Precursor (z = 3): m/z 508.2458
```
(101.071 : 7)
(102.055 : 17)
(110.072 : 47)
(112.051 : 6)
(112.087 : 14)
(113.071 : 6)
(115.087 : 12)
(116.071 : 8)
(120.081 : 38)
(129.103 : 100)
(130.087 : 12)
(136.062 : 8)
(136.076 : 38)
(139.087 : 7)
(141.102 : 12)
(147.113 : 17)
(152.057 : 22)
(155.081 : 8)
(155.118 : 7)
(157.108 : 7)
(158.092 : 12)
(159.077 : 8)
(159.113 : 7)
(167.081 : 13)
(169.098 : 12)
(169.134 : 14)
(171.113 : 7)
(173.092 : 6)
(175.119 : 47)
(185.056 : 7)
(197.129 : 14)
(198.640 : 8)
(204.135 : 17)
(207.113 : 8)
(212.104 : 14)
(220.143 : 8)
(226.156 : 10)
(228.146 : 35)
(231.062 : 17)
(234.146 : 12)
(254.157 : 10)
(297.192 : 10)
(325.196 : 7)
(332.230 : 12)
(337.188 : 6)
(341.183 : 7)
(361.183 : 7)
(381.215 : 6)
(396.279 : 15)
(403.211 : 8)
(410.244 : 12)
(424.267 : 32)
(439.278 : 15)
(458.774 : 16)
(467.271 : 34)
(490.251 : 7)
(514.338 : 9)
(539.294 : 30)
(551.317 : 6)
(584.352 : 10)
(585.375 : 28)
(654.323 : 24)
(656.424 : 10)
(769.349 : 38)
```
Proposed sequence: RAPVDDDAAS(ph)IKGK
Certainty: 99%
Other candidates: none
PTMs: phosphorylation on S10
Chemical formula: C60H104N19O25P
Precursor error: -2.1 ppm
Share of listed intensity explained: 36%
Cleavages seen: 9 of 13
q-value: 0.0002
From protein: Vacuolar morphogenesis protein AvaB (NCU01539, F5HBK9)
Taxon: Neurospora crassa
Observed mass: 1521.716 Da
Order taken from the database: R1-A2, A8-I11
Labelled peaks:
112.09  immonium R-NH3
129.10  y1-H2O
130.09  y1-NH3
147.11  y1
204.14  y2
228.15  b2
325.20  b3
332.23  y3
424.27  b4
514.34  y5-H3PO4
539.29  b5
585.38  y6-H3PO4
654.32  b6
769.35  b7

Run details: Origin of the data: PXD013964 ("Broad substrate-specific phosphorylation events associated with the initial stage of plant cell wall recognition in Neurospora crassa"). This sample is of Neurospora crassa origin. The study asks how Neurospora crassa changes protein phosphorylation in the first minutes after sensing plant cell wall-related sugars. Sucrose-grown wild-type mycelium was starved briefly, then shifted for 2 min to D-galacturonic acid plus L-rhamnose, D-glucose, D-xylose, cellobiose or glucomannodextrins, or kept for 1 h without carbon, with 4 biological replicates. Global proteome and IMAC-enriched phosphoproteome were measured label-free. The sample: strain: FGSC 2489; genotype: wild type; medium: Vogel's salts, pre-grown on 2% sucrose; treatment: D-galacturonic acid + L-rhamnose; dose: 1 mM each; time: 2 minute; extract: IMAC phosphopeptide enrichment. Proteins were cut into peptides with trypsin. Instrument used: Q Exactive.